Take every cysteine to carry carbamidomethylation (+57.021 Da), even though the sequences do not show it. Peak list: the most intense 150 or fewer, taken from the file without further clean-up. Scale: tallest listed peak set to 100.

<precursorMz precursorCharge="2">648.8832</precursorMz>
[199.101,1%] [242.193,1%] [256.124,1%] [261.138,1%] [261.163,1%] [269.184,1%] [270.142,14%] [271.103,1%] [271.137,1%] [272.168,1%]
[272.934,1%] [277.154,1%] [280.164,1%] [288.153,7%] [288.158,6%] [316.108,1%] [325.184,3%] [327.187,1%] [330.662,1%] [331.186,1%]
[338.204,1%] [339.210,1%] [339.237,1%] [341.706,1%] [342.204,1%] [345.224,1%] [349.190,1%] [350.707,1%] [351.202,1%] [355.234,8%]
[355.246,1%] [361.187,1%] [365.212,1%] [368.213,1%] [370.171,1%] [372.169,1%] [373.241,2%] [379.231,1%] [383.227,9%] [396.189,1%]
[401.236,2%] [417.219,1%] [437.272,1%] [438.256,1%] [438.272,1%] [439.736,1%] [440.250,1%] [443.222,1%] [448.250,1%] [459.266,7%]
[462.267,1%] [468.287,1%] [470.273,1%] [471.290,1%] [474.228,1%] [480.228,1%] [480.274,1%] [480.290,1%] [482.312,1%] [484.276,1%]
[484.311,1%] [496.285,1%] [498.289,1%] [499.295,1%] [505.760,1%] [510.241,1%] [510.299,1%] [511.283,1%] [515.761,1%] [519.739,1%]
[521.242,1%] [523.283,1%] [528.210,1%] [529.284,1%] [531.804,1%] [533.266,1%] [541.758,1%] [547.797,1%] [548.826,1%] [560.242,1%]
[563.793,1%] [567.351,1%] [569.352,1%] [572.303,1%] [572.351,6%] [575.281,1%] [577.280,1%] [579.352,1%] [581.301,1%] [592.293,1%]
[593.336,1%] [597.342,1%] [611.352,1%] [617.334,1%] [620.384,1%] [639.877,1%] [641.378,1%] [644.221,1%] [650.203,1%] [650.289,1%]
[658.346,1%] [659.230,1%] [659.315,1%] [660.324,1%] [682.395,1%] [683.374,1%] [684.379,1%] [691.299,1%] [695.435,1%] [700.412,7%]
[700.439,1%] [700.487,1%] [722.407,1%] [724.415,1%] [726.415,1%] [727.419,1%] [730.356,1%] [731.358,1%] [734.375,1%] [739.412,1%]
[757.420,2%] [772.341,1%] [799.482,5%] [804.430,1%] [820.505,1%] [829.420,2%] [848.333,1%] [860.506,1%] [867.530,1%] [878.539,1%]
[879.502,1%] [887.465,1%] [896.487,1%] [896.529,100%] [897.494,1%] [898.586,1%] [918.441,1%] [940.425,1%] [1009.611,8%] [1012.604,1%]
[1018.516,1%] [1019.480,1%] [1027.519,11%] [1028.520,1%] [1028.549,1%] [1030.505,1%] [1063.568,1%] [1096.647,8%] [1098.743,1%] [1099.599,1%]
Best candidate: MRLPRAAGGLVR
Estimated confidence: 0.90
PTMs: none; Formula: C55H101N21O13S; Precursor error: -6.9 ppm; Share of listed intensity explained: 60%; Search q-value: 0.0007; Source protein: Cell division protein ZapE (zapE, A0A0H3CC45); Species: Caulobacter vibrioides
Annotated peaks: 896.529 is y9, 270.142 is b2-H2O, 383.227 is b3-H2O, 1009.611 is y10, 288.153 is b2, 572.351 is y6, 799.482 is y8, 373.241 is a3, 401.236 is b3, 879.502 is y9-NH3, 480.274 is b4-H2O, 639.877 is precursor-H2O²⁺, 484.276 is y5-NH3, 498.289 is b4

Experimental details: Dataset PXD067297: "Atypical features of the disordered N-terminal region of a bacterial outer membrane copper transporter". Origin (species): Caulobacter vibrioides NA1000. Sample conditions: strain: NA1000; medium: PYE. For digestion, trypsin was used. For these measurements the instrument was timsTOF Pro.